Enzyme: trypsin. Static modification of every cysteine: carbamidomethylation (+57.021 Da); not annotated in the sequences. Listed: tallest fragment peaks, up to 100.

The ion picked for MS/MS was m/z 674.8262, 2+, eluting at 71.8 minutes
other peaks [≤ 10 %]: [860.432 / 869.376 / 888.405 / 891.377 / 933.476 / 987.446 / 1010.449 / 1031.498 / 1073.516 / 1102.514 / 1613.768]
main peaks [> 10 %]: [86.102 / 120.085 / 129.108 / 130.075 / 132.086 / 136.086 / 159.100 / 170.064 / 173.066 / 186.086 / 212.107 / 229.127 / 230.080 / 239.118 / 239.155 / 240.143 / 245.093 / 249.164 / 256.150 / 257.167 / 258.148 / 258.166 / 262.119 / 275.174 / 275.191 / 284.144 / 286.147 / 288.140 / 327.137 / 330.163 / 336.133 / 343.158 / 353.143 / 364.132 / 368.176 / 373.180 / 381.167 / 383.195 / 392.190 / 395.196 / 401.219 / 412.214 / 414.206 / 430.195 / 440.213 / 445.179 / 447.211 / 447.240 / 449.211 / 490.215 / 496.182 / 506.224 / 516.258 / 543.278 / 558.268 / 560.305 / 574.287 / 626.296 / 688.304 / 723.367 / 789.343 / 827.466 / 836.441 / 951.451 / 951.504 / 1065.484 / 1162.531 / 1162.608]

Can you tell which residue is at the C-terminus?
Residue: lysine (K).

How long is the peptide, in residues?
Residues: 11.

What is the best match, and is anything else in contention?
- WPNDLYLGDQK	99%

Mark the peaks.
y2-NH3 at 258.148, y5 at 560.305, y2 at 275.174, y6 at 723.367, y4 at 447.211, b4-NH3 at 496.182, int. PNDL at 440.213, int. NDL at 343.158, b2 at 284.144, a2 at 256.150, y5-NH3 at 543.278, b3-NH3 at 381.167, y4-NH3 at 430.195, y8 at 951.504, y9 at 1065.484, y3-NH3 at 373.180, int. NDLY at 506.224, b5 at 626.296, y10 at 1162.608, b6 at 789.343, y7 at 836.441, y8-H2O at 933.476

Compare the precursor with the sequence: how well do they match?
theoretical_mz=674.8302; error=-6.0 ppm.

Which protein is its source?
Biotin--[acetyl-CoA-carboxylase] ligase (HG562_05540, A0AAE7P8A4, Helicobacter pylori), residues 100 to 110; it is shared, with other genes numbering 4.

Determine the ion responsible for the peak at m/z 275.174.
The identity of the m/z 275.174 peak is y2: the last 2 residues (QK), charge 1+.

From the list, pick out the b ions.
b2, b5 and b6.